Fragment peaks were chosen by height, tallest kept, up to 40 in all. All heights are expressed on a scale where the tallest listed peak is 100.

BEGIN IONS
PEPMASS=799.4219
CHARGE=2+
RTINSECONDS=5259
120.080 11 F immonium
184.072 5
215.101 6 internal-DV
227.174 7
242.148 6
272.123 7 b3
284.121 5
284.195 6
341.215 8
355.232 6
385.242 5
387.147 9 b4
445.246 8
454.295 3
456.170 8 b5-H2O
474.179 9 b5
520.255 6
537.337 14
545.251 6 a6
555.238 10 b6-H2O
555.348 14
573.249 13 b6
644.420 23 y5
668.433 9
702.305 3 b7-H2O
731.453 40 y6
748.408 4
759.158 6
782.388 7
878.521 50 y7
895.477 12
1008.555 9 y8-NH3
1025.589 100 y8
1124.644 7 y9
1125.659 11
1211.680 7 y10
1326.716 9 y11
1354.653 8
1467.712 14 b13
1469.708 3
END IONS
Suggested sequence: GDVDSVFFSPFRII-[Amidated]
Reliability: near certain
Mods: amidation on the C-terminus; Calculated monoisotopic mass: 1596.8300 Da; Precursor error: -0.5 ppm; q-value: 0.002; From protein: Neuropeptide-Like Protein (nlp-78, D6VPA4); Neutral mass: 1596.829 Da; Stretches of unproven order: G1-V3, P10-I13

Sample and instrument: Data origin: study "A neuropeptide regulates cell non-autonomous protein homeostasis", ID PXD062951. The sample was taken from Caenorhabditis elegans. The sample: material: whole worms (adult hermaphrodites); time: day 2 of adulthood; medium: liquid culture with E. coli OP50; extract: methanol/water/acetic acid peptide extract, delipidated, size-excluded, C18 desalted. There was no protease digestion in this experiment. Instrument used: Q Exactive.